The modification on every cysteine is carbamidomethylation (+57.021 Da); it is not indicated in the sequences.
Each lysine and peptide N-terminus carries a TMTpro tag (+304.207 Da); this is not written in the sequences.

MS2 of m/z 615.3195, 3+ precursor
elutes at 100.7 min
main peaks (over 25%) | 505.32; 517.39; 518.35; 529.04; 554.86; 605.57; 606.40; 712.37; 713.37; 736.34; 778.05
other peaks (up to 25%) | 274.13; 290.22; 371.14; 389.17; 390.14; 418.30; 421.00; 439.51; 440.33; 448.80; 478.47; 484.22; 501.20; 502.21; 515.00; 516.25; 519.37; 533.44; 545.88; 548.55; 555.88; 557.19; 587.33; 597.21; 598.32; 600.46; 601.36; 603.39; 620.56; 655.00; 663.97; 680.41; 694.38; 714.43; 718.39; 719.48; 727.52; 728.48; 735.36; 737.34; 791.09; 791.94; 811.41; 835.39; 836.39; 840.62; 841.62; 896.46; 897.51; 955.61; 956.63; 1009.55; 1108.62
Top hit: DFLTDLVMSEVDR (prob. 99%)
Modified residues: only the fixed ones | Calculated monoisotopic mass: 1842.9358 Da | Precursor mass error: +0.5 ppm | Bonds covered: 7 of 12 | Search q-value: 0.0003
Explained peaks: y2 290.22, y3 389.17, y6 736.34, y7 835.39, y7++ 418.30, b3 680.41, b5 896.46, b6 1009.55, b6++ 505.32, b7 1108.62, b7++ 554.86, b9++ 663.97, b11++ 778.05, y4-NH3 501.20, y5-H2O 587.33, b10-H2O++ 719.48, y3 iso1 390.14, y6 iso1 737.34, y7 iso1 836.39, b5 iso1 897.51

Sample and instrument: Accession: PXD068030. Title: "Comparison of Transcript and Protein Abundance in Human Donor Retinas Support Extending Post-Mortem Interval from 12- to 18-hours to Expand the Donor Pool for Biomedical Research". The sample originates from Homo sapiens. The sample: material: retina (macular punch inferior to fovea); mixed in multiplex: post-mortem interval 12 h and 18 h, 7 donors; fraction: high pH fraction 25% acetonitrile. Cleaved with trypsin. Spectra were recorded on Orbitrap Eclipse using CID fragmentation. MS2 resolution: low (0.5 m/z tolerance).